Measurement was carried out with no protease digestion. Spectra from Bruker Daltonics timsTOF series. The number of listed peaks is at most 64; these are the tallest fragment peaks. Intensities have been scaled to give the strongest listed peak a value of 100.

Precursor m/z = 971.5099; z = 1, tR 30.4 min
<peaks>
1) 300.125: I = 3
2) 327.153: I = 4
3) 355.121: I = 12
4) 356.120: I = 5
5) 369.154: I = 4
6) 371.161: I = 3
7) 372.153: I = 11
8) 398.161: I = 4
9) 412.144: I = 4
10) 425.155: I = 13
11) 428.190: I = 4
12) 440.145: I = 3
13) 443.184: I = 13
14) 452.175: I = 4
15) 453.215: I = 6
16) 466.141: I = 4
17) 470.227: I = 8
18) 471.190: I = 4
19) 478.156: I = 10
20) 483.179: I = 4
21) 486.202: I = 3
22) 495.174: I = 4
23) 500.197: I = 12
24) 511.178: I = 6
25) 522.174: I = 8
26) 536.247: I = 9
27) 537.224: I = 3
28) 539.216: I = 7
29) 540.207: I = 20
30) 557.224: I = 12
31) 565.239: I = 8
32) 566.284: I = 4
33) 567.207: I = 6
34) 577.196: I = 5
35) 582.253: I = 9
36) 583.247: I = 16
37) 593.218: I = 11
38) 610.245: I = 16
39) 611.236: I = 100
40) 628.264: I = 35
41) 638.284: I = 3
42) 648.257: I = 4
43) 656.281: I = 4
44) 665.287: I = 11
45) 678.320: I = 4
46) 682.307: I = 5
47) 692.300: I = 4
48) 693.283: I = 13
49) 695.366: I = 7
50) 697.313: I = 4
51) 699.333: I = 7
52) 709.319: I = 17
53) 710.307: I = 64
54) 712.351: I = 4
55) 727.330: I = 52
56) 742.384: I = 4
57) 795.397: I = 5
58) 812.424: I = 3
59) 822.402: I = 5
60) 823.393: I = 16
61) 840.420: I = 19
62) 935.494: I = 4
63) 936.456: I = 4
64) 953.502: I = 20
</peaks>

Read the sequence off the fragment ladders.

The precursor ion at m/z 971.5099 carries charge 1+, so its neutral mass is 970.503 Da.

b series read N-terminus first; origin at a proton (1.007):
b ion 372.153: +371.146 = a gap that this step does not resolve
b ion 443.184: +71.031 = A
b ion 557.224: +114.040 = N
b ion 628.264: +71.040 = A
b ion 727.330: +99.066 = V
b ion 840.420: +113.090 = L/I
The whole peptide (MH+ - H2O) lies 113.08 above the last b ion, matching L/I

Combined: [gap 371.146]ANAVLL. These steps give only the mass of each gap. Any L could be I.

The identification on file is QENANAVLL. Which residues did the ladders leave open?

371.146 = QEN (calculated 371.144)
Its calculated mass is 970.508 Da, and the precursor gives 970.503.

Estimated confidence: 0.99
Peaks accounted for:
372.153	b3+ +QEN
443.184	b4+ +A
557.224	b5+ +N
628.264	b6+ +A
727.330	b7+ +V
840.420	b8+ +L
539.216	b5-H2O+
540.207	b5-NH3+
610.245	b6-H2O+
611.236	b6-NH3+
709.319	b7-H2O+
710.307	b7-NH3+
822.402	b8-H2O+
823.393	b8-NH3+
699.333	a7+
812.424	a8+
953.502	p-H2O+
300.125	int NAN
371.161	int NANA